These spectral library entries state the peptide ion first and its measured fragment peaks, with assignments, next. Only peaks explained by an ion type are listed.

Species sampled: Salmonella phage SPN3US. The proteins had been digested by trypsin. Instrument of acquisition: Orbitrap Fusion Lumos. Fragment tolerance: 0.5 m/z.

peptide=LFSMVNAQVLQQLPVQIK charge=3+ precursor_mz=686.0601
120.08	43	imm F
129.16	32	y1-18
147.15	17	y1
233.24	40	a2
244.16	36	y4(2+)
260.17	21	y2
261.13	31	b2
388.21	15	y3
413.34	19	y7(2+)
487.27	18	y4
578.27	14	b5
584.39	100	y5
697.42	29	y6
825.45	29	y7
891.33	16	b8
953.53	20	y8
990.38	18	b9
1066.56	17	y9
Match confidence: 99%

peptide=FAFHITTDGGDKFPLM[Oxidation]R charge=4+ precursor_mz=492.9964
120.20	100	imm F
175.23	9	y1
191.17	21	a2
219.27	11	b2
266.60	11	y4(2+)
475.24	14	a4
503.20	8	b4
518.93	18	y9(2+)
532.29	35	y4
533.26	8	y4 iso1
535.54	16	y14(3+)
576.44	10	y10(2+)
627.00	9	y11(2+)
677.48	15	y12(2+)
679.34	10	y5
Match confidence: 99%

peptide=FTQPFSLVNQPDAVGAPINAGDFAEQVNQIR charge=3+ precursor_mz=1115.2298
175.05	98	y1
231.11	29	b2-18
288.27	57	y2
315.16	40	y5(2+)
355.16	29	b6(2+)
359.15	50	b3-18
377.26	30	b3
416.30	41	y3
530.28	100	y4
531.25	25	y4 iso1
629.35	56	y5
757.43	87	y6
758.38	30	y6 iso1
803.29	30	b7-18
821.29	28	b7
836.45	85	y15(2+)
886.41	70	y7
887.42	35	y7 iso1
920.40	34	b8
957.47	68	y8
958.40	34	y8 iso1
1091.63	33	y21(2+)
1104.47	69	y9
1105.47	39	y9 iso1
1162.48	39	b10
1219.48	31	y10
1276.53	57	y11
1347.47	25	y12
Match confidence: 99%

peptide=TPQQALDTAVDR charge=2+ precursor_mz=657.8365
171.14	48	a2
175.15	100	y1
199.17	31	b2
290.22	20	y2
299.21	20	a3
327.10	24	b3
455.25	32	b4
460.23	23	y4
561.25	42	y5
607.78	53	y11(2+)
676.31	31	y6
789.35	26	y7
860.43	36	y8
988.50	23	y9
Match confidence: 99%

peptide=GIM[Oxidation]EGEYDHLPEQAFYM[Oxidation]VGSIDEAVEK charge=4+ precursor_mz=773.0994
110.14	14	imm H
120.10	51	imm F
129.11	18	y1-18
136.08	85	imm Y
143.06	54	a2
147.18	18	y1
171.13	26	b2
276.20	14	y2
318.18	20	b3
375.25	14	y3
402.24	15	y7(2+)
446.27	16	y4
575.25	20	y5
615.26	12	b6-18
629.92	12	b11(2+)
673.30	23	y6-17
690.33	44	y6
691.33	12	y6 iso1
758.57	25	b13(2+)
794.00	61	b14(2+)
803.32	28	y7
867.41	30	b15(2+)
890.42	31	y8
891.49	13	y8 iso1
947.38	100	y9
948.49	28	y9 iso1
1046.53	43	y10
1047.42	15	y10 iso1
1193.57	12	y11
Match confidence: 99%